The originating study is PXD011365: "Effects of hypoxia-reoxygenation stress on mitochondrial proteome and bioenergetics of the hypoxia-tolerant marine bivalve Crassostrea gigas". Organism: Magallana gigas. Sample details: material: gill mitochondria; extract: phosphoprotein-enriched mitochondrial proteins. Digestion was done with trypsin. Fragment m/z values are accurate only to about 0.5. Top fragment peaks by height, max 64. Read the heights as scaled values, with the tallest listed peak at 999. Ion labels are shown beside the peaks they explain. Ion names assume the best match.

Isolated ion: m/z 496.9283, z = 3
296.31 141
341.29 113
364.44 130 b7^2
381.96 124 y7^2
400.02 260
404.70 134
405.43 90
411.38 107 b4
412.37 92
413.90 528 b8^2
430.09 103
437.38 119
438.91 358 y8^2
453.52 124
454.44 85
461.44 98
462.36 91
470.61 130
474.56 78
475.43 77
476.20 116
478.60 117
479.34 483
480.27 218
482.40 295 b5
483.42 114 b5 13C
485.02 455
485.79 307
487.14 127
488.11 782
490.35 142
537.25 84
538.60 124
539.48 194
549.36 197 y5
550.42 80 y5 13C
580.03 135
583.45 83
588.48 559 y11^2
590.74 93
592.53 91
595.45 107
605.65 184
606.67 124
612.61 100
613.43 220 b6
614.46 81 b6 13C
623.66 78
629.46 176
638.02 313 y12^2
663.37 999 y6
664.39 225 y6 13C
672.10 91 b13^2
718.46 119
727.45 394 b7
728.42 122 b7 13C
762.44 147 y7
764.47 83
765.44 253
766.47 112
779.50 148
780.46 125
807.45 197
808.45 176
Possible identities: {"LTVPAMNVNDSVTK": "near certain"}
Modified residues: none
Calculated monoisotopic mass: 1487.7654 Da
Precursor error: -1.5 ppm
Matched intensity: 41%
Cleavages seen: 9 of 13
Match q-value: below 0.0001
Order not shown by the fragments: L1-T2, D10-T13